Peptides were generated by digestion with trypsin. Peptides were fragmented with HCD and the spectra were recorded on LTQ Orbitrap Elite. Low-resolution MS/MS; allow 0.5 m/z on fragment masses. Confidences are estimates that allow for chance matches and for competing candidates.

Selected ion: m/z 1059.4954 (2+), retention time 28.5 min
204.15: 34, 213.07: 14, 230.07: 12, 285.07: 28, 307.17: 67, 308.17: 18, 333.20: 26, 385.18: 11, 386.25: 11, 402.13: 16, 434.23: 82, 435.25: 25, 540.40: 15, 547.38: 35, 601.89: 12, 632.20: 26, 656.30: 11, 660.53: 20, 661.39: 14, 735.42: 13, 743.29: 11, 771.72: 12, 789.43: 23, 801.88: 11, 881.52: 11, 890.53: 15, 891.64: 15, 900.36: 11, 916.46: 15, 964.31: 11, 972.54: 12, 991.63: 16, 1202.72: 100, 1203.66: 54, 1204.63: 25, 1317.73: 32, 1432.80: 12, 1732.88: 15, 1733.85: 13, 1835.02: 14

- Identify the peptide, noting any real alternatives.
  GVQTGDENDPNTTELITEGK
Assignment confidence: secure
Other possibilities: none

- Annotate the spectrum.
  204.15,y2
285.07,b3
333.20,y3
386.25,b4
434.23,y4
435.25,y4 13C
540.40,b6-H2O
547.38,y5
601.89,y11++
660.53,y6
789.43,y7
890.53,y8
916.46,b9
972.54,y18-H2O++
991.63,y9
1202.72,y11
1203.66,y11 13C
1317.73,y12
1732.88,y16
1733.85,y16 13C

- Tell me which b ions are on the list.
  b3, b4 and b9.

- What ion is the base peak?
  It is y11 at m/z 1202.72: the last 11 residues (PNTTELITEGK), charge 1+.

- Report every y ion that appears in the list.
  y2, y3, y4, y5, y6, y7, y8, y9, y11, y12 and y16.

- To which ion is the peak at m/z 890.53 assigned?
  The peak at m/z 890.53 is the ion y8, which here means the last 8 residues (TELITEGK), charge 1+.